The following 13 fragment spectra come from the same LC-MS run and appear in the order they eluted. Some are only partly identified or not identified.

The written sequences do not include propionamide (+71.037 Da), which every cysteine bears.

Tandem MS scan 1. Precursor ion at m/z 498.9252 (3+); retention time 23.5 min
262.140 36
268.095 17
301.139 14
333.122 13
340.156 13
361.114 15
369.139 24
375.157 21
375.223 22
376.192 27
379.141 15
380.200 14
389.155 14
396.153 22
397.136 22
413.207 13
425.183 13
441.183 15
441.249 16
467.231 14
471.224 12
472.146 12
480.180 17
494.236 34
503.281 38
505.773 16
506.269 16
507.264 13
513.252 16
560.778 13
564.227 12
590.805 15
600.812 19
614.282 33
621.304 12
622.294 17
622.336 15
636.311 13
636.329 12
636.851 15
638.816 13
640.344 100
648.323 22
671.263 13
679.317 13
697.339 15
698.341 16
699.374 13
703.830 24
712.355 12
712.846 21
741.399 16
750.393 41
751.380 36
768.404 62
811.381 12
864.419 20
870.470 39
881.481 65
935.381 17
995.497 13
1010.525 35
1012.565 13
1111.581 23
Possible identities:
  VTNS[Dehydrated]TELQHQLDK (0.65)
  VTNST[Dehydrated]ELQHQLDK (0.10)
  VT[Dehydrated]NSTELQHQLDK (0.10)
Protein: Early endosome antigen 1 (EEA1, Q15075)
Annotation, assuming the first:
640.34: y5
881.48: y7
768.40: y6
750.39: y6-H2O
503.28: y4
262.14: y2
751.38: y6-NH3
1010.53: y8
494.24: int. HQLD
614.28: b6
376.19: y6-NH3^2
1111.58: y9
375.22: y3
441.25: y7^2
698.34: y12^2
505.77: y8^2
590.81: y10^2
622.34: y5-H2O
467.23: b5-H2O
638.82: y11-H2O^2
413.21: int. S[Dehydrated]TEL
560.78: b10^2

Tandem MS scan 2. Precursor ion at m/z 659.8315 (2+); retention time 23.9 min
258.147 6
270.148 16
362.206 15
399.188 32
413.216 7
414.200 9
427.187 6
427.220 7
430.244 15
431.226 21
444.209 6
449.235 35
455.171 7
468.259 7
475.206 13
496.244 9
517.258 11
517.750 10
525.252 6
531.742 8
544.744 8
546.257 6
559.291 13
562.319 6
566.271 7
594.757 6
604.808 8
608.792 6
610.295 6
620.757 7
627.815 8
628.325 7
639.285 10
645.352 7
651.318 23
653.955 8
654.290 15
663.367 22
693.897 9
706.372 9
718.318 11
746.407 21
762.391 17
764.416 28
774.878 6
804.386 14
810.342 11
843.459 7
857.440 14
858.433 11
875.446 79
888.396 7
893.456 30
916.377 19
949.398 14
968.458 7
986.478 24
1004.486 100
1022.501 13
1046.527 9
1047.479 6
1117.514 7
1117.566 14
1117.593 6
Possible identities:
  SNIEE[Dehydrated]TTISSQK (0.50)
  SNIEET[Dehydrated]TISSQK (0.30)
  SNIEETT[Dehydrated]ISSQK (0.05)
Protein: Alpha-internexin (INA, Q16352)
Annotation, assuming the first:
1004.49: y9
875.45: y8
449.24: y4
764.42: y7
986.48: y9-H2O
651.32: parent-NH3^2
663.37: y6
431.23: y4-H2O
746.41: y7-H2O
362.21: y3
1117.57: y10
857.44: y8-H2O
559.29: y10^2
427.22: int. E[Dehydrated]TTI
645.35: y6-H2O
427.19: b4-NH3
562.32: y5
444.21: b4
258.15: y2-NH3

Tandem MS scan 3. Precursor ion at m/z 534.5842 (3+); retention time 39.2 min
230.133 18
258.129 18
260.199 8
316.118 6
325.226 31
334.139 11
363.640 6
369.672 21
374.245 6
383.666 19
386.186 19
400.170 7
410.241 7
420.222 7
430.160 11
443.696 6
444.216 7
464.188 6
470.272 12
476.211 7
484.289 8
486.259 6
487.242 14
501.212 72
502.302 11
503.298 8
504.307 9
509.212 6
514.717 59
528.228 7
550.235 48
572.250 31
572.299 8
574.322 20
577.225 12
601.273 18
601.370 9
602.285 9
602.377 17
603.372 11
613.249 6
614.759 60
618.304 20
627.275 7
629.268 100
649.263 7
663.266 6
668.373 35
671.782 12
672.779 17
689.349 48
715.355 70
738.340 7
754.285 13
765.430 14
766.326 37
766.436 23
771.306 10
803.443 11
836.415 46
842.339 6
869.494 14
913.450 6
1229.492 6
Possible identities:
  QFQD[Dehydrated]AGHFDAENIK (0.80)
Annotation:
629.27: b6
501.21: b4
614.76: b11^2
514.72: b9^2
550.24: b10^2
689.35: y6
836.42: y7
766.33: b7
572.25: b5
574.32: y5
386.19: b3-H2O
383.67: b7^2
258.13: b2-H2O
601.27: a6
487.24: y8^2
671.78: b12^2
430.16: int. DAEN
334.14: int. FDA
260.20: y2
738.34: a7
486.26: y4-NH3
374.25: y3
316.12: int. DAE
663.27: b12-NH3^2

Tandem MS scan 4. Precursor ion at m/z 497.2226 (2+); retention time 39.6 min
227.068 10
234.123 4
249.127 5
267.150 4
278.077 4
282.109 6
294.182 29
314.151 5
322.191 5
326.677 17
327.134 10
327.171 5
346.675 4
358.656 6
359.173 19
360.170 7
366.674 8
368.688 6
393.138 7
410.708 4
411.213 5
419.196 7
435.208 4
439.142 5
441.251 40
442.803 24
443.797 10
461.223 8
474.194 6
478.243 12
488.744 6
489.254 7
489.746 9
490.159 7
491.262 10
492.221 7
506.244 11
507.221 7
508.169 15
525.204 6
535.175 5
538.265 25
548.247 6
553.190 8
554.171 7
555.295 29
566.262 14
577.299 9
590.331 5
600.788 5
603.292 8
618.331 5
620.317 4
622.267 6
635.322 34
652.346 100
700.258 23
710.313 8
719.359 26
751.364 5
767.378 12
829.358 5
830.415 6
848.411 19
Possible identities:
  [Glu->pyro-Glu]-EDDPNFFK (0.75)
Annotation:
652.35: y5
441.25: y3
635.32: y5-NH3
294.18: y2
555.30: y4
538.27: y4-NH3
700.26: b6
359.17: int. PNF
326.68: y5^2
767.38: y6
506.24: int. PNFF
227.07: b2
553.19: b5
535.18: b5-H2O

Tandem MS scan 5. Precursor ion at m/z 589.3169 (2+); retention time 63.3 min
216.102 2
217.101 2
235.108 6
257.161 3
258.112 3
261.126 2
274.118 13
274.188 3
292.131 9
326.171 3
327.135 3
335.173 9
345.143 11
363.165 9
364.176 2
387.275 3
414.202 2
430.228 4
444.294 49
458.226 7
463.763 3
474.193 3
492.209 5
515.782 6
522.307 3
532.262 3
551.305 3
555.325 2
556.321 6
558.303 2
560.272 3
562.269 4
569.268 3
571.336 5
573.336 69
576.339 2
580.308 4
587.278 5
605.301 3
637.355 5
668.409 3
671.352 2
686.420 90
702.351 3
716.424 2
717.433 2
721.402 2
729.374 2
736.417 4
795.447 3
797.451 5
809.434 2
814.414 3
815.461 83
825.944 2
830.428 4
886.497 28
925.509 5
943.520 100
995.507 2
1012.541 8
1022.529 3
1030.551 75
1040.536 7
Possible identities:
  FSGAELEGLVR (0.99)
Monoisotopic mass: 1176.6139 Da
Precursor error: +4.5 ppm
Backbone bonds with an ion: 9 of 10
Protein: Vesicle-fusing ATPase (NSF, P46459)
Residues whose order the peaks leave open: V10-R11
Annotation:
943.52: y9
686.42: y6
815.46: y7
1030.55: y10
573.34: y5
444.29: y4
886.50: y8
274.12: b3-H2O
345.14: int. SGAE
335.17: a4
292.13: b3
363.17: b4
1012.54: y10-H2O
515.78: y10^2
235.11: b2
925.51: y9-H2O
797.45: y7-H2O
492.21: b5
587.28: b6-H2O
580.31: parent-H2O^2
387.28: y3
274.19: y2
605.30: b6
474.19: b5-H2O
257.16: y2-NH3
668.41: y6-H2O
555.33: y5-H2O
217.10: b2-H2O

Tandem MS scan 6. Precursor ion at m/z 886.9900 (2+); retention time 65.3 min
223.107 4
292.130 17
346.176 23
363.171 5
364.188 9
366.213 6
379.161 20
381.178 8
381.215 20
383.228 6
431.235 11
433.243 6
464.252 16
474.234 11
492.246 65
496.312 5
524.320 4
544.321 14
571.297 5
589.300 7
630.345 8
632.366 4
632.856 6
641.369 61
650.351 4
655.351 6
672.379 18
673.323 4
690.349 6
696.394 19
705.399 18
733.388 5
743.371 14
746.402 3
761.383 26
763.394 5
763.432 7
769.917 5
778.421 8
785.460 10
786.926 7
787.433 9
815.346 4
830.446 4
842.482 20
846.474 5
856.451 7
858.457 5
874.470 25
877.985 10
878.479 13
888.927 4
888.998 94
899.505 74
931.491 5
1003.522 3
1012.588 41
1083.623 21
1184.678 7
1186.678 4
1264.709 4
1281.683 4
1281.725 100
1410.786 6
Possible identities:
  ISYQPTALGGLQLQQR (0.99)
Monoisotopic mass: 1771.9581 Da
Precursor error: +4.2 ppm
Backbone bonds with an ion: 13 of 15
Protein: Tenascin-R (TNR, Q92752)
Residues whose order the peaks leave open: Q14-R16
Annotation:
1281.73: y12
899.51: y8
492.25: b4
641.37: y12^2
1012.59: y9
761.38: b7
874.47: b8
346.18: b3-H2O
1083.62: y10
379.16: int. SYQ
842.48: y7
696.39: y13-H2O^2
672.38: y5
705.40: y13^2
292.13: int. YQ
464.25: a4
544.32: y4
743.37: b7-H2O
878.48: parent-NH3^2
431.24: y3
474.23: b4-H2O
785.46: y6
877.99: parent-H2O^2
787.43: y14^2 iso1
364.19: b3
778.42: y14-NH3^2
786.93: y14^2
1184.68: y11
856.45: b8-H2O
589.30: b5
383.23: int. PTAL
632.86: y12-NH3^2
655.35: y5-NH3
690.35: b6
846.47: a8
733.39: a7
931.49: b9
571.30: b5-H2O
632.37: y12-H2O^2
673.32: b6-NH3
830.45: y15^2
1264.71: y12-NH3

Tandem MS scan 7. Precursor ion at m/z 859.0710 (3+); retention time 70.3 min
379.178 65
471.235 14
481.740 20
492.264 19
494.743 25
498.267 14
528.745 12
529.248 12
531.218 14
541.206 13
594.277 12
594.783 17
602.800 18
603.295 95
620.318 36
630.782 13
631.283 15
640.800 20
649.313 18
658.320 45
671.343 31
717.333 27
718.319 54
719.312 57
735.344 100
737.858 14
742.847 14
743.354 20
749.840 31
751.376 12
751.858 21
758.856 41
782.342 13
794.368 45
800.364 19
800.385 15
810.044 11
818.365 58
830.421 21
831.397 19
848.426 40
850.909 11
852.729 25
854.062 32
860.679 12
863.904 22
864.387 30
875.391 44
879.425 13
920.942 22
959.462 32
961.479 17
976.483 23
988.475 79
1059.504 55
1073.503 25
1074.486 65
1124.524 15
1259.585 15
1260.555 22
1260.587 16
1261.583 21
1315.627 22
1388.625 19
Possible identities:
  YTEHSTVGLAQQWDQ[Ammonia-loss]LDQLGM[Oxidation]R (0.70)
Annotation:
735.34: y6
603.30: y5-NH3
988.48: b9
379.18: y3
1074.49: y9
818.37: b7
719.31: b6
1059.50: b10
718.32: y6-NH3
794.37: y13^2
658.32: b12^2
875.39: b8
758.86: y12^2
848.43: y7
620.32: y5
959.46: y8
671.34: y6-CH4SO
749.84: y12-H2O^2
864.39: b15^2
717.33: y6-H2O
494.74: b9^2
1315.63: b12
1260.56: y10
920.94: b16^2
830.42: y7-H2O
743.35: b13-NH3^2 iso1
1388.63: y11
492.26: y4
831.40: y7-NH3
800.36: b7-H2O
649.31: b12-H2O^2
594.78: b11^2 iso1
631.28: y10^2 iso1
471.24: y8-H2O^2
742.85: b13-NH3^2
531.22: b4
879.43: y15^2
541.21: int. QWDQ[Ammonia-loss]
630.78: y10^2
529.25: y9-H2O^2 iso1
528.75: y9-H2O^2
594.28: b11^2
850.91: y14^2

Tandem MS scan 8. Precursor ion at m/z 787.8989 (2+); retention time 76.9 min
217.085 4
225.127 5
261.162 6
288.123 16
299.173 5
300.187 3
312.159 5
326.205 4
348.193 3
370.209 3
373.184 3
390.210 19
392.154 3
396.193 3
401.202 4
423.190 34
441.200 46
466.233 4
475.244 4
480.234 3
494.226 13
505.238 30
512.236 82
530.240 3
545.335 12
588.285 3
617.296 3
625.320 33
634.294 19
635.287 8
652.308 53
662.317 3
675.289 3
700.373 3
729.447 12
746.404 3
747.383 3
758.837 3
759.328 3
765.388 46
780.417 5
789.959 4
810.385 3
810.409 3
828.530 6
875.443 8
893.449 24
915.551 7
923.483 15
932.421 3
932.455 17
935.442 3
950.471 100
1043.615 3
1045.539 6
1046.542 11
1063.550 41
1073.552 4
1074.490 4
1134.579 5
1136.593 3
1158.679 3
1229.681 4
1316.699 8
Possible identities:
  [Glu->pyro-Glu]-ELSEALGQIFDSQR (0.75)
Annotation:
950.47: y8
512.24: b5
652.31: y5
765.39: y6
441.20: b4
1063.55: y9
423.19: b4-H2O
625.32: b6
505.24: y4
893.45: y7
390.21: y3
634.29: y5-H2O
932.46: y8-H2O
923.48: b9
494.23: b5-H2O
1046.54: y9-NH3
635.29: y5-NH3
875.44: y7-H2O
1045.54: y9-H2O
261.16: int. IF
299.17: int. LGQ
225.13: b2
1134.58: y10
312.16: b3
401.20: int. LSEA
810.41: b8
370.21: int. ALGQ
747.38: y6-H2O
373.18: y3-NH3

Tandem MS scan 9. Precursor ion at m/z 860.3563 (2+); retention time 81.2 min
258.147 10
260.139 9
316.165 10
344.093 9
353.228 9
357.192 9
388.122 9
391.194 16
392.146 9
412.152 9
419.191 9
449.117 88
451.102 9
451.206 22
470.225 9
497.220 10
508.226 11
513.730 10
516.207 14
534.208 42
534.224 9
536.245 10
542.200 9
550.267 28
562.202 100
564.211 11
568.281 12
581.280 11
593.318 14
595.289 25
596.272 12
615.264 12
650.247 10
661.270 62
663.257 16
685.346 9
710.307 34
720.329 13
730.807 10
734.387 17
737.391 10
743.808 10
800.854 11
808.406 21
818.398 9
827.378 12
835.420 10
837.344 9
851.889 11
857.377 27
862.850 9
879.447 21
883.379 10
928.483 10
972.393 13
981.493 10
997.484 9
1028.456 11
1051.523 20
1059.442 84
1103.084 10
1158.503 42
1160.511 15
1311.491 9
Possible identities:
  [Formyl]-MCDLVSDFDGFSER (0.90)
Monoisotopic mass: 1718.6916 Da
Precursor error: +3.7 ppm
Backbone bonds with an ion: 8 of 13
Protein: Adenylosuccinate synthetase isozyme 2 (ADSS2, P30520)
Residues whose order the peaks leave open: M1-D3, G10-F11, S12-R14
Annotation:
562.20: b4
449.12: b3
1059.44: y9
661.27: b5
534.21: a4
1158.50: y10
710.31: y6
857.38: y7
595.29: y5
391.19: y3
972.39: y8
1311.49: b11-H2O

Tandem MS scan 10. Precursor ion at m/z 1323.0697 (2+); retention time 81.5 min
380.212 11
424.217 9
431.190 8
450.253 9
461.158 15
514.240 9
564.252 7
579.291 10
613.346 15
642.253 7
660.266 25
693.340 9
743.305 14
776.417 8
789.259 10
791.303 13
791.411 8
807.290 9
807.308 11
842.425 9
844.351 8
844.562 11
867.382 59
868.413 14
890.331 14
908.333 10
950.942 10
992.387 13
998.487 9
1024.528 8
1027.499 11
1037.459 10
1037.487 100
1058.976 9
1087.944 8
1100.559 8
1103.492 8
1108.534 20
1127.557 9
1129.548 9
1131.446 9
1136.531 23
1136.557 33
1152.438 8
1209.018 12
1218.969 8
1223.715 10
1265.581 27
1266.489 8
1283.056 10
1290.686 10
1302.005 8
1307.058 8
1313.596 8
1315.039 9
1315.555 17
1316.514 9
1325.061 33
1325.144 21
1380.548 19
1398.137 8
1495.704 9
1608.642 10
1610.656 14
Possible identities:
  ESFEGQM[Oxidation]TEDN[Ammonia-loss]IEVGICNEAGFR (0.35)
Annotation:
1037.49: y9
867.38: y7
1136.56: y10
660.27: b6-H2O
579.29: y5
1608.64: b14
693.34: y6
450.25: y4

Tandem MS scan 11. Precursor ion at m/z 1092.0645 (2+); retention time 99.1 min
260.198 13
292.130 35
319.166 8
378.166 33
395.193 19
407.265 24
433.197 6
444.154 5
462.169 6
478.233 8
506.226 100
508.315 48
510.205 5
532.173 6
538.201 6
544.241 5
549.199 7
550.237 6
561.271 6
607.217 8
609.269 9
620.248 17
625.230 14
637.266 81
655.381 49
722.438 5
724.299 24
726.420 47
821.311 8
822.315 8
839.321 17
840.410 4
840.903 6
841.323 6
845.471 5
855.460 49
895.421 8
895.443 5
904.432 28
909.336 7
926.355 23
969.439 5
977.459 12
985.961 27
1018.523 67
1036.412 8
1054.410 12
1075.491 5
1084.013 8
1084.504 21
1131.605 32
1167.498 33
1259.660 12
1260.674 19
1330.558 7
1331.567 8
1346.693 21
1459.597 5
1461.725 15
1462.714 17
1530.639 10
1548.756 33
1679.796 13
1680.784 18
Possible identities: unassigned

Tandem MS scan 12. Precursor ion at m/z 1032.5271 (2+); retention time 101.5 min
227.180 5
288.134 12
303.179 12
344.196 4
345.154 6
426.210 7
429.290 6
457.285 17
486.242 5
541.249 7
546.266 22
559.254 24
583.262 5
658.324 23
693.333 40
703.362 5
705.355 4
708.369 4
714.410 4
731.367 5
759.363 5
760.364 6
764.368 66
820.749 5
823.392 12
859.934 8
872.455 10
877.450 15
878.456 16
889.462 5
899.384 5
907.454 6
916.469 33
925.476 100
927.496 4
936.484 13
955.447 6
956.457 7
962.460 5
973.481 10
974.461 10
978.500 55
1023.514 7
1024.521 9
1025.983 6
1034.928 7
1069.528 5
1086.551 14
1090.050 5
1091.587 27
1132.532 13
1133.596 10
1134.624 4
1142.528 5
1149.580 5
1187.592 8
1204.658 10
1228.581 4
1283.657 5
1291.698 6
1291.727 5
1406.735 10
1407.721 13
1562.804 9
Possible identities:
  DVPW[Trp->Kynurenin]GVDSLITLAFQDQR (0.85)
Monoisotopic mass: 2063.0324 Da
Precursor error: +3.5 ppm
Backbone bonds with an ion: 13 of 17
Protein: Fascin (FSCN1, Q16658)
Residues whose order the peaks leave open: D1-V2, P3-W4, Q15-D16, Q17-R18
Annotation:
925.48: y16^2
764.37: y6
978.50: y8
693.33: y5
916.47: y16-H2O^2
1091.59: y9
559.25: b5
658.32: b6
546.27: y4
878.46: y7 iso1
877.45: y7
1086.55: b10
303.18: y2
288.13: int. PW[Trp->Kynurenin]
1204.66: y10
973.48: b9
1406.74: y12
1562.80: y14
1187.59: b11
1023.51: parent-H2O^2
541.25: b5-H2O
1291.70: y11
955.45: b9-H2O
345.15: int. PW[Trp->Kynurenin]G

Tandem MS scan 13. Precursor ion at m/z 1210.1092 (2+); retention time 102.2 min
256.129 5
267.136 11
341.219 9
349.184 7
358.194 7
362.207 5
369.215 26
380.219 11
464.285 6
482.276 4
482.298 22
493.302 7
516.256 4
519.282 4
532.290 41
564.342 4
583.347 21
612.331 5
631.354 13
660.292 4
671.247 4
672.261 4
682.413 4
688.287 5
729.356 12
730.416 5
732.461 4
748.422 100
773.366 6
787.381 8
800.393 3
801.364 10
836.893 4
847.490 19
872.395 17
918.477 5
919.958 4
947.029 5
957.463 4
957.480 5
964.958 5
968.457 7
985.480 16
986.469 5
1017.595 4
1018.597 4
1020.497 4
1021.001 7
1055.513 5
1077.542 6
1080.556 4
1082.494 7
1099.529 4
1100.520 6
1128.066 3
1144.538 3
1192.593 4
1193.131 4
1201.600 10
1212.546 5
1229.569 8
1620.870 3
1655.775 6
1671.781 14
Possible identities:
  LSEDENLALNECGLVPSALLTF (0.99)
Monoisotopic mass: 2418.1988 Da
Precursor error: +2.1 ppm
Backbone bonds with an ion: 12 of 21
Protein: UBX domain-containing protein 6 (UBXN6, Q9BZV1)
Residues whose order the peaks leave open: L1-N6, E11-C12, G13-L14, P16-S17, T21-F22
Annotation:
748.42: y7
369.22: int. PSAL
482.30: int. PSALL
583.35: int. PSALLT
847.49: y8
872.40: b8
985.48: b9
1671.78: b15
380.22: y3
267.14: y2
1201.60: parent-NH3^2
801.36: b7
493.30: y4
968.46: b9-NH3
1082.49: b10-NH3
773.37: a7
256.13: int. PSA
730.42: y7-H2O
362.21: y3-H2O
688.29: b6
1099.53: b10
1018.60: y10 iso1
1017.60: y10
564.34: y5
671.25: b6-NH3

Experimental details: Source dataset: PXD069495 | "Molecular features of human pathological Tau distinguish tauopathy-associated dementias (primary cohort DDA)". Organism of origin: Homo sapiens. Recorded for this sample: material: cerebral cortex; clinical group: chronic traumatic encephalopathy; extract: sarkosyl-insoluble fraction. Enzymatic digestion was performed using trypsin. The mass spectrometer was timsTOF Pro.